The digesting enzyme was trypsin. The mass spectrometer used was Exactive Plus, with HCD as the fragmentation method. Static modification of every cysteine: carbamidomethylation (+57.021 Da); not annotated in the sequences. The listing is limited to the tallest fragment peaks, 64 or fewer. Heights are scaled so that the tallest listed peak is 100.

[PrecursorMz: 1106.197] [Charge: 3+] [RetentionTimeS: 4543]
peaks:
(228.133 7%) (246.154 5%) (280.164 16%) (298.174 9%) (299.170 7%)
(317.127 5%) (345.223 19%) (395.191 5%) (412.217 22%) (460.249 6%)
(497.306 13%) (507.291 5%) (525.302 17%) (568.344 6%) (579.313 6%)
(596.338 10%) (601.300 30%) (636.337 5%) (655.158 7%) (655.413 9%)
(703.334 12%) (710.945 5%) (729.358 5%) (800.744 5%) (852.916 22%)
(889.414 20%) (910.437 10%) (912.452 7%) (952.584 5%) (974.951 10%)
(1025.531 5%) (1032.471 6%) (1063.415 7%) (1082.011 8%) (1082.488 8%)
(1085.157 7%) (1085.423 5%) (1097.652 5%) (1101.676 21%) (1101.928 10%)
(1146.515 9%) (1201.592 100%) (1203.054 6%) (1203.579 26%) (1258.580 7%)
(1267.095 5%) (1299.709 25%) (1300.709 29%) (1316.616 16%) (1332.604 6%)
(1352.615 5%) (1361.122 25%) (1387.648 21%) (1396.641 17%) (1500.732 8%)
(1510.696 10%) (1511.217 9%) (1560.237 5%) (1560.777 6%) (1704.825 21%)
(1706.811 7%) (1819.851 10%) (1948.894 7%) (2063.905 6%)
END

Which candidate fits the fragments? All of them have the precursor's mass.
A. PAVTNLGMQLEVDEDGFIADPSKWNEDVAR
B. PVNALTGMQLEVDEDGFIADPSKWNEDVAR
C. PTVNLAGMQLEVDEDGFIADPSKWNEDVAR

Answer: C (PTVNLAGMQLEVDEDGFIADPSKWNEDVAR).

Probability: 99%
Interpreted peaks: 246.154 is y2, 345.223 is y3, 460.249 is y4, 703.334 is y6, 889.414 is y7, 1201.592 is y10, 601.300 is y10++, 1316.616 is y11, 1387.648 is y12, 1500.732 is y13, 1704.825 is y15, 852.916 is y15++, 1819.851 is y16, 910.437 is y16++, 1948.894 is y17, 974.951 is y17++, 2063.905 is y18, 1032.471 is y18++, 1082.011 is y19++, 1146.515 is y20++, 1203.054 is y21++, 1267.095 is y22++, 1332.604 is y23++, 1361.122 is y24++, 1396.641 is y25++, 298.174 is b3, 412.217 is b4, 525.302 is b5, 596.338 is b6, 912.452 is b9, 1025.531 is b10, 1258.580 is y22-NH3++, 1352.615 is y24-NH3++, 280.164 is b3-H2O, 395.191 is b4-NH3, 507.291 is b5-H2O, 579.313 is b6-NH3, 636.337 is b7-NH3, 497.306 is a5, 568.344 is a6, 228.133 is NL internal, 299.170 is NLA internal, 317.127 is GMQ internal